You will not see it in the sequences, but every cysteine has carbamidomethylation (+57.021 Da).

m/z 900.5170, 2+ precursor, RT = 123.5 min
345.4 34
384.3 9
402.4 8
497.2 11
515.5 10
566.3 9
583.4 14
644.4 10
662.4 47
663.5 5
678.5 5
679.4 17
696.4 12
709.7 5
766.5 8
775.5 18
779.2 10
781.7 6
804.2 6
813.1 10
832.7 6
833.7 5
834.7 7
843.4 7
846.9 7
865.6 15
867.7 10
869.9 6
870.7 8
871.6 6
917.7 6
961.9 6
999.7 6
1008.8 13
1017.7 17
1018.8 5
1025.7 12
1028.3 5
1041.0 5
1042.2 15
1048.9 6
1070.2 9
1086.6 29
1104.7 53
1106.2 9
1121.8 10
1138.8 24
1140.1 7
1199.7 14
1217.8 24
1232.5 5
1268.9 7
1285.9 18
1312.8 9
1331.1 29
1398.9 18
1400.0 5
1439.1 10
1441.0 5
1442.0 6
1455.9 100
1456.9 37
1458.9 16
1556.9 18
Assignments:
345.4 → y(3)+ +TPK
402.4 → y(4)+ +G
515.5 → y(5)+ +L
662.4 → y(6)+ +F
775.5 → y(7)+ +L
1017.7 → y(9)+ +EL
1104.7 → y(10)+ +S
1217.8 → y(11)+ +L
1458.9 → y(13)+ +QL
583.4 → b(5)+
696.4 → b(6)+ +L
1025.7 → b(9)+ +SEL
1138.8 → b(10)+ +L
1285.9 → b(11)+ +F
1398.9 → b(12)+ +L
1455.9 → b(13)+ +G
1556.9 → b(14)+ +T
384.3 → y(4)-H2O+
644.4 → y(6)-H2O+
870.7 → y(8)-H2O+
999.7 → y(9)-H2O+
1086.6 → y(10)-H2O+
1199.7 → y(11)-H2O+
1312.8 → y(12)-H2O+
1441.0 → y(13)-H2O+
1442.0 → y(13)-NH3+
834.7 → y(15)-H2O++
566.3 → b(5)-NH3+
678.5 → b(6)-H2O+
679.4 → b(6)-NH3+
766.5 → b(7)-NH3+
663.5 → y(6)+ M+1
1018.8 → y(9)+ M+1
1400.0 → b(12)+ M+1
1456.9 → b(13)+ M+1
Putative peptide: NNLQLLSELLFLGTPK (very strong, 99%)
Elemental formula: C83H138N20O24; Precursor mass error: +0.1 ppm; Matched intensity: 72%; Bond coverage: 10 of 15; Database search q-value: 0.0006; Protein's organism: Gallus gallus; Observed mass: 1799.019 Da

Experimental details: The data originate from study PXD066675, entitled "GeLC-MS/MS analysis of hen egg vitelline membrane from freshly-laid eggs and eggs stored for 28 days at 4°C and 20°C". In terms of species, the sample is from Gallus gallus. Sample conditions: strain: Lohmann Tradition laying hens; material: egg vitelline membrane; time: 28 days storage; treatment: storage at 4 °C. enzyme=trypsin. Note that the instrument was LTQ Orbitrap Velos. Fragment masses are of low resolution, good to about 0.5 m/z.